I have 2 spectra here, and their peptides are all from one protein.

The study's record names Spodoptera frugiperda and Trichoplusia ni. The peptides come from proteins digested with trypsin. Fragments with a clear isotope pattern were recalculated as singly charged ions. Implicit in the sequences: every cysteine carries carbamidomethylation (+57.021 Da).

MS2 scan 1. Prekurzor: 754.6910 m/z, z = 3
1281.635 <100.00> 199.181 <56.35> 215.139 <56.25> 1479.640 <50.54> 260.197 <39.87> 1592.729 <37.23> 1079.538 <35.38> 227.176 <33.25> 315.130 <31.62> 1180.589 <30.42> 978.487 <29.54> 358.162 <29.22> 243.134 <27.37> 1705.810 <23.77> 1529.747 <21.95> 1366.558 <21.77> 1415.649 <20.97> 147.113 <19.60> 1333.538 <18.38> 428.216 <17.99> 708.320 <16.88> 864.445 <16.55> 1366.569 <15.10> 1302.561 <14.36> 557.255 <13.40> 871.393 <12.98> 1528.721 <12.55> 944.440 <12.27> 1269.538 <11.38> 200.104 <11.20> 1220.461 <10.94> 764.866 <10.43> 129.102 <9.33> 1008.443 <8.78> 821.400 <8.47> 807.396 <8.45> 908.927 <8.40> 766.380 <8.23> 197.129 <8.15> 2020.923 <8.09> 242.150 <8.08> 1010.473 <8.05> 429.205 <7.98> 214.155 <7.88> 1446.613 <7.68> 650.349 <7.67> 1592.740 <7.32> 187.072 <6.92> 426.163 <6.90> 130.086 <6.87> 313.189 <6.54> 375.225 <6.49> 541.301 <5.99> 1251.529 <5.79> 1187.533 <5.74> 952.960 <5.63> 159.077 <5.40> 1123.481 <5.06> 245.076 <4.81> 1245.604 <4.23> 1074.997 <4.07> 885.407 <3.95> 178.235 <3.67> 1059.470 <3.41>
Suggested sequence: LEDAQIILDQDHYGM(ox)EDIK
Conf.: firm, 99%
Ions assigned:
  147.113 y1
  260.197 y2
  375.225 y3
  708.320 y6
  871.393 y7
  1008.443 y8
  1123.481 y9
  1251.529 y10
  1366.558 y11
  1479.640 y12
  1592.729 y13
  1705.810 y14
  952.960 y16(2+)
  1010.473 y17(2+)
  1074.997 y18(2+)
  243.134 b2
  358.162 b3
  429.205 b4
  557.255 b5
  944.440 b16(2+)
  129.102 y1-H2O
  130.086 y1-NH3
  1059.470 y9-CH4SO
  1187.533 y10-CH4SO
  1302.561 y11-CH4SO
  1415.649 y12-CH4SO
  1528.721 y13-CH4SO
  908.927 y15-NH3(2+)
  215.139 a2
  313.189 internal-AQI
  315.130 internal-DAQ
  428.216 internal-DAQI

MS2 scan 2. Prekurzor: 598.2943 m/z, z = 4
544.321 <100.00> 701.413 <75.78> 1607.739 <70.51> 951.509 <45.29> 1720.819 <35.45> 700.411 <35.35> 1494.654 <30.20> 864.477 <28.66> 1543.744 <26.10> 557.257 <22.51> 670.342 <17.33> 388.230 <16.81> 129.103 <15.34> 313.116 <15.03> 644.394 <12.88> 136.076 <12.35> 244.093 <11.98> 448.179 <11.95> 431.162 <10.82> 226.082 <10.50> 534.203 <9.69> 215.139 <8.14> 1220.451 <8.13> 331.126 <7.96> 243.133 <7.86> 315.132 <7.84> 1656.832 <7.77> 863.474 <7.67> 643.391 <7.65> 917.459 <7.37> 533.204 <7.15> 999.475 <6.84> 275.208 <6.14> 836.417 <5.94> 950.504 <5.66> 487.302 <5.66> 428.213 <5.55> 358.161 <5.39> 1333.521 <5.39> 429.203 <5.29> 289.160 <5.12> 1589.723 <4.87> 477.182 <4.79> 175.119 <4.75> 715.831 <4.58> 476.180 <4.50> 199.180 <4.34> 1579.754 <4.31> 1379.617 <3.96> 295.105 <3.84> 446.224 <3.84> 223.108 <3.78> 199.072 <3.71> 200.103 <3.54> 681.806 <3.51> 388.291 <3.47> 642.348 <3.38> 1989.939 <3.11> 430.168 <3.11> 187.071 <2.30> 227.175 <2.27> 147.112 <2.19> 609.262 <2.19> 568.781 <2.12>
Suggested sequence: LEDAQIILDQDHYGM(ox)EDIKK
Conf.: firm, 99%
Ions assigned:
  147.112 y1
  275.208 y2
  388.291 y3
  836.417 y7
  999.475 y8
  568.781 y9(2+)
  1379.617 y11
  1494.654 y12
  1607.739 y13
  1720.819 y14
  917.459 y15(2+)
  243.133 b2
  358.161 b3
  429.203 b4
  557.257 b5
  670.342 b6
  129.103 y1-H2O
  681.806 y11-NH3(2+)
  1543.744 y13-CH4SO
  1589.723 y13-H2O
  1656.832 y14-CH4SO
  215.139 a2
  642.348 a6
  315.132 internal-DAQ
  428.213 internal-DAQI
  136.076 Y immonium

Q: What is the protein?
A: Lon protease homolog, mitochondrial (LOC113493795, A0A7E5VH18, Trichoplusia ni).

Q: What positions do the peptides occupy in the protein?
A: LEDAQIILDQDHYGMEDIK (484-502), LEDAQIILDQDHYGMEDIKK (484-503).

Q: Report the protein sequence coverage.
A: Coverage 2% (20/957 residues).